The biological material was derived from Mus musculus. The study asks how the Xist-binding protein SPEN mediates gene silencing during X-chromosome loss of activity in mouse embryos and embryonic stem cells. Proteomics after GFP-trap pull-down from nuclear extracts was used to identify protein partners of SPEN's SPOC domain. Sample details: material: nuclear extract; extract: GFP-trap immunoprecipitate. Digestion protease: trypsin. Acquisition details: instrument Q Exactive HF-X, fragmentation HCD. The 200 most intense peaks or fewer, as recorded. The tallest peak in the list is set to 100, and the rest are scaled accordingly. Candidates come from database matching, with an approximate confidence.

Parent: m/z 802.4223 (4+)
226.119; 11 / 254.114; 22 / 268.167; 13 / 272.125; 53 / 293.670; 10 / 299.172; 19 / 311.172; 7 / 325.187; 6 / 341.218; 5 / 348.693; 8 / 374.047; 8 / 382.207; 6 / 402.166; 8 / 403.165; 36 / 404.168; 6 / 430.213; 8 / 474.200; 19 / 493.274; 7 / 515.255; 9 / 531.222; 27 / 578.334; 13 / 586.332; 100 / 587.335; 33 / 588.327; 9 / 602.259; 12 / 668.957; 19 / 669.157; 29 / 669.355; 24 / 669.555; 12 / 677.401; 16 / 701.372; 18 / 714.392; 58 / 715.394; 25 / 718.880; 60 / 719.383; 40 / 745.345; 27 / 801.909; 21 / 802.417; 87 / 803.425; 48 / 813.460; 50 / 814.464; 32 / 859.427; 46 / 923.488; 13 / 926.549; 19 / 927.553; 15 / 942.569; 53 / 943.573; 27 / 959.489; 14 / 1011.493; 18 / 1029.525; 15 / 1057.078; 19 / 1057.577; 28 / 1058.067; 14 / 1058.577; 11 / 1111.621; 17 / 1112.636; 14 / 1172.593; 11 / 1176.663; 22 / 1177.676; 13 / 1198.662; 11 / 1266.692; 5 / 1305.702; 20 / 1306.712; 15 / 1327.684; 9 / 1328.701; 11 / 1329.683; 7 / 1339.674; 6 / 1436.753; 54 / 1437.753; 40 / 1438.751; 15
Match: [Acetyl]-ASAMAGAGPAPGLPVAGGPVVPGPGVGIPGKSGEER [90%]
Mods: acetylation on the N-terminus
Theoretical neutral mass: 3205.6554 Da
Precursor mass error: +1.5 ppm
Explained intensity: 43%
Backbone bonds with an ion: 11 of 35
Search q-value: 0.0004
Taxon: Mus musculus
Order not shown by the fragments: A1-A3, G8-L13, P14-A16, G17-V21, G23-V26, G27-I28, P29-R36
Marked peaks: 859.427 (y8); 430.213 (y8++); 1029.525 (y10); 1339.674 (y14); 1436.753 (y15); 718.880 (y15++); 923.488 (y20++); 1057.078 (y23++); 272.125 (b3); 403.165 (b4); 474.200 (b5); 531.222 (b6); 602.259 (b7); 745.345 (y7-NH3); 254.114 (b3-H2O); 802.417 (precursor++++); 226.119 (internal-AGP); 268.167 (internal-PGL); 311.172 (internal-GGPV); 325.187 (internal-PVAG); 382.207 (internal-PVAGG); 404.168 (b4 isotope); 719.383 (y15++ isotope); 1057.577 (y23++ isotope); 1437.753 (y15 isotope); 1438.751 (y15 2nd isotope)